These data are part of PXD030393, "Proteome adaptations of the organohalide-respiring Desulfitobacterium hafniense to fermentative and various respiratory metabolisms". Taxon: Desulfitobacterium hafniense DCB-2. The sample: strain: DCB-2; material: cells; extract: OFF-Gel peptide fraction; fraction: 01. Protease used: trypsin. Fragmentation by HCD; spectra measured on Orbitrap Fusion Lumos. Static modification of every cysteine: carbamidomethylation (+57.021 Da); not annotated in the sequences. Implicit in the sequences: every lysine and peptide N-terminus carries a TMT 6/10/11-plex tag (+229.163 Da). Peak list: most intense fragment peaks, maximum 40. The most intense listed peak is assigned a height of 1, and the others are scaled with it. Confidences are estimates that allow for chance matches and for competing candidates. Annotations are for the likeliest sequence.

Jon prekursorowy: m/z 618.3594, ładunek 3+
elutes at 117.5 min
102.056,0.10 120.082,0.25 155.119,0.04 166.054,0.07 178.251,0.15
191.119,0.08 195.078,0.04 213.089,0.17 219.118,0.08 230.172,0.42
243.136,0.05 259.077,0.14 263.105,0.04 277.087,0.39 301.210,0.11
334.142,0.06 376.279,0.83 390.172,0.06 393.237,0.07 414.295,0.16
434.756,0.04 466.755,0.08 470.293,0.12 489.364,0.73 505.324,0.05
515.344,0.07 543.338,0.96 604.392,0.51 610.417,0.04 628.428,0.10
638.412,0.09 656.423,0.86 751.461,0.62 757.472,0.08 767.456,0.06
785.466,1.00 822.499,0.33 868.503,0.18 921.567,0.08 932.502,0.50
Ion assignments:
mz,ion
376.279,y1 +K
489.364,y2 +L
604.392,y3 +D
751.461,y4 +F
822.499,y5 +A
921.567,y6 +V
301.210,b1 +A
414.295,b2 +L
543.338,b3 +E
656.423,b4 +I
785.466,b5 +E
932.502,b6 +M(ox)
638.412,b4-H2O
767.456,b5-H2O
868.503,b6-CH4SO
515.344,a3
628.428,a4
757.472,a5
243.136,internal LE
259.077,internal EM(ox)-H2O
263.105,internal FD
277.087,internal EM(ox)
334.142,internal AFD
390.172,internal IEM(ox)
102.056,imm(E)
120.082,imm(F)
230.172,intact tag
Leading candidate: ALEIEM(ox)VAFDLK
Chance of being right: 0.99
PTMs: oxidation on M6
Monoisotopic mass: 1852.0422 Da
Precursor mass error: +7.7 ppm
Share of listed intensity explained: 89%
Backbone bonds with an ion: 11 of 11
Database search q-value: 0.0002
From protein: Chromosome partition protein Smc (smc, B8FRR8)
Organism: Desulfitobacterium hafniense
Observed mass: 1852.056 Da